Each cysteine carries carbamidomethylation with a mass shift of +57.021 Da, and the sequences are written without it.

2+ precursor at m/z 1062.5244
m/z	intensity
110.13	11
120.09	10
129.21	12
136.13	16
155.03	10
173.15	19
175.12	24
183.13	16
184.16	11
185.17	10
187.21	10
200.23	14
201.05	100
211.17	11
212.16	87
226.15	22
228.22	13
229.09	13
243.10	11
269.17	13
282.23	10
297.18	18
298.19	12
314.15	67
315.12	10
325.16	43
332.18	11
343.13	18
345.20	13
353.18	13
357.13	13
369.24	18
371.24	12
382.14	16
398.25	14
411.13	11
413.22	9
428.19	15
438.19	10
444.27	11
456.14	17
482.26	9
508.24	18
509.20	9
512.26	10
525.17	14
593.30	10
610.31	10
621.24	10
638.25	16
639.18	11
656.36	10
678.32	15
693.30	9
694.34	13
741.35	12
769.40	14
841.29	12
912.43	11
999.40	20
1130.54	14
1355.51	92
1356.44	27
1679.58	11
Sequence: GE[Methyl]IMPNIPQMSAFWYAVR
ID confidence: 85%
Not ruled out: something else (confidence 15%)
Mods: methylation on E2
Formula: C98H146N24O25S2
Calculated monoisotopic mass: 2123.0332 Da
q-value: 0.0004
Protein match: Maltose/maltodextrin-binding periplasmic protein (malE, P0AEX9)
Location: 353-370
Observed mass: 2123.034 Da
Peak annotations:
immonium F	120.09
immonium Y	136.13
a2	173.15
y1	175.12
b2-H2O	183.13
b2	201.05
b3	314.15
y3	345.20
b4-NH3	428.19
y4	508.24
b6-H2O	638.25
b6	656.36
y11^2	678.32
y5	694.34
a7	741.35
b7	769.40
y6	841.29
y7	912.43
y8	999.40
y9	1130.54
y11	1355.51
y11+i	1356.44

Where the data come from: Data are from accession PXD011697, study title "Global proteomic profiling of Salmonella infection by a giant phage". The sample under study is from Salmonella phage SPN3US. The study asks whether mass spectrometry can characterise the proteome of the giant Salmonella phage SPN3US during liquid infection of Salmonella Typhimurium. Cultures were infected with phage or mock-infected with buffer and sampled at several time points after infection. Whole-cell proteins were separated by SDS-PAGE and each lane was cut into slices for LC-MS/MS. The sample: material: cells; medium: M9CA medium with glucose. Proteins were digested with trypsin. Tandem mass spectra were obtained on Orbitrap Fusion Lumos. Expect fragment mass errors of up to 0.5 m/z.